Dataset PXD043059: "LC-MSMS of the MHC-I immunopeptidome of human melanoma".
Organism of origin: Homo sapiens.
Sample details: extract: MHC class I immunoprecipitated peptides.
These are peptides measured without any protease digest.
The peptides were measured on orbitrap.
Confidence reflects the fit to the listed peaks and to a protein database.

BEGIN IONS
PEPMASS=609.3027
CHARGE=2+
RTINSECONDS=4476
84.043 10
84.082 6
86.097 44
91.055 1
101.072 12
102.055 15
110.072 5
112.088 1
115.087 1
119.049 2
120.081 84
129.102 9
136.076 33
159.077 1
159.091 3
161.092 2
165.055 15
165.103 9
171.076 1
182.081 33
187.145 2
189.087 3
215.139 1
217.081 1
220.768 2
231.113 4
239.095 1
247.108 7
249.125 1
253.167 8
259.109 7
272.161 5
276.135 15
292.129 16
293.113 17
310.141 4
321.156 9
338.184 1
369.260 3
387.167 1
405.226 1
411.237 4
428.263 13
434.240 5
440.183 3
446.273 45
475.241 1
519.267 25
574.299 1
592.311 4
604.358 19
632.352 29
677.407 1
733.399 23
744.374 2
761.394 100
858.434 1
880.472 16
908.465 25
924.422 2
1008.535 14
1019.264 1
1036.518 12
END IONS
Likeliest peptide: RFTNIEFQY (99%)
Theoretical neutral mass: 1216.5877 Da
Measured neutral mass: 1216.591 Da
Residues the ladder does not order: R1-T3
Matched peaks:
| m/z | ion |
|---|---|
| 84.043 | Imm-E-H2O |
| 86.097 | Imm-L/I |
| 101.072 | Imm-Q |
| 102.055 | Imm-E |
| 112.088 | Imm-R-NH3 |
| 120.081 | Imm-F |
| 136.076 | Imm-Y |
| 182.081 | y1 |
| 231.113 | internal-FT-H2O |
| 249.125 | internal-FT |
| 276.135 | internal-FQ |
| 292.129 | y2-H2O |
| 293.113 | y2-NH3 |
| 310.141 | y2 |
| 405.226 | b3 |
| 440.183 | y3-NH3 |
| 519.267 | b4 |
| 604.358 | a5 |
| 632.352 | b5 |
| 733.399 | a6 |
| 744.374 | b6-NH3 |
| 761.394 | b6 |
| 880.472 | a7 |
| 908.465 | b7 |
| 1036.518 | b8 |